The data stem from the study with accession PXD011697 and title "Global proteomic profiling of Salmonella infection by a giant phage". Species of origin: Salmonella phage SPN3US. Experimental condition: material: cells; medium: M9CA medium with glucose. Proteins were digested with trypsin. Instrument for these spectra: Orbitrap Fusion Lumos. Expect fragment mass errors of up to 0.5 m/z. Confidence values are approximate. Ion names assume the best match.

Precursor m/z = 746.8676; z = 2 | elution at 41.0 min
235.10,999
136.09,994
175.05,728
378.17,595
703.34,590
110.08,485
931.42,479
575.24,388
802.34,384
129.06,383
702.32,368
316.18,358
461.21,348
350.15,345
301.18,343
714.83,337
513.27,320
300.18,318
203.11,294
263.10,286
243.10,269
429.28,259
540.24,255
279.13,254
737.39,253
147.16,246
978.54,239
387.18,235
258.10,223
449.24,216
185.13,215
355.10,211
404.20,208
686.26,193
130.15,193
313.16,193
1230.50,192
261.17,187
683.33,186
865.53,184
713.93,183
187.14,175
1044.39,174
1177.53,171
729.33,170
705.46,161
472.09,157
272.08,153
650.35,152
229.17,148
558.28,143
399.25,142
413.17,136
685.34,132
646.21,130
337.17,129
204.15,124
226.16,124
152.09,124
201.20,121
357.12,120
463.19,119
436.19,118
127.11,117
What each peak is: y1 +K at 147.16 | y3 +NE(+14.02) at 404.20 | y4 +G at 461.21 | y5 +N at 575.24 | y6 +Q at 703.34 | y7 +V at 802.34 | y8 +E at 931.42 | y9 +L at 1044.39 | y11 +DA at 1230.50 | b2 +VY at 263.10 | b3 +D at 378.17 | b4 +A at 449.24 | y1-18 at 129.06 | y3-17 at 387.18 | y6-18 at 685.34 | y6-17 at 686.26 | a2 at 235.10 | a3 at 350.15 | y10^2 or y5-17 at 558.28 | imm(Y) at 136.09
ID: VYDALEVQNGNE(+14.02)K
Probability: 85%
Next best: something else [15%]
Formula: C64H101N17O24; Theoretical neutral mass: 1491.7205 Da; Precursor error: +0.1 ppm; Share of listed intensity explained: 44%; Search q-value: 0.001; Measured neutral mass: 1491.721 Da; Order not shown by the fragments: V1-Y2, N11-E12